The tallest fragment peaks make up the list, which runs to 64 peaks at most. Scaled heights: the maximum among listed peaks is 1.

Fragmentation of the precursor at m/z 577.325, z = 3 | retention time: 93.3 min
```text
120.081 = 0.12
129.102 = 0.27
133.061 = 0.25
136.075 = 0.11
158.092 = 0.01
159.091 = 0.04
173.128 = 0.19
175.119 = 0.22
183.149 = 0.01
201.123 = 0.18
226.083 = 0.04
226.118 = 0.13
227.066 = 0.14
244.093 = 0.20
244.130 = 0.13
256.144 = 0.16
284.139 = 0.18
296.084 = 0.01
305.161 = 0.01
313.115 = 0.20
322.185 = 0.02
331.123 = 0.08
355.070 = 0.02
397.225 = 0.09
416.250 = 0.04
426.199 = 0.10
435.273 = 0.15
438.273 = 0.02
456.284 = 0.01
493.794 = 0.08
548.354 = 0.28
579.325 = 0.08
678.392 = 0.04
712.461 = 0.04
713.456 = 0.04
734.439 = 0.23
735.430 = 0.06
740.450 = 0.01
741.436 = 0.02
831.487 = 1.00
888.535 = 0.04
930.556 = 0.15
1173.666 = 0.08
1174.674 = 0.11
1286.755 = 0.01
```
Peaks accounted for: imm F at 120.081, y1-17 at 158.092, imm W at 159.091, int. SL-28 at 173.128, y1 at 175.119, int. SL at 201.123, b2-18 at 226.083, b2-17 at 227.066, b2 at 244.093, int. DK at 244.130, int. PW-28 at 256.144, int. PW at 284.139, y2-17 at 305.161, b3-18 at 313.115, y2 at 322.185, b3 at 331.123, int. PWL at 397.225, y6(2+) at 416.250, b4-18 at 426.199, y3 at 435.273, int. IDKV at 456.284, y4 at 548.354, y5 at 734.439, y12-17(2+) at 735.430, y6 at 831.487, y7 at 930.556, y9 at 1173.666, y9+i at 1174.674, y10 at 1286.755
Best match: DQSLIDKVPWLIFR (confidence 99%)
Modifications: none | Monoisotopic mass: 1728.9563 Da | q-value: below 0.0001 | Precursor neutral mass: 1728.953 Da | Order not shown by the fragments: D1-Q2, D6-K7

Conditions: Derived from Arabidopsis thaliana. Sample conditions: strain: Col-0; material: roots; treatment: naphthyl acetic acid; dose: 5 µM; time: 3 days after treatment (17 days growth); medium: 0.3x Murashige and Skoog, 1% sucrose, liquid; extract: anti-GFP co-immunoprecipitation of crosslinked microsomes. Digestion protease: trypsin. Measured on Q Exactive.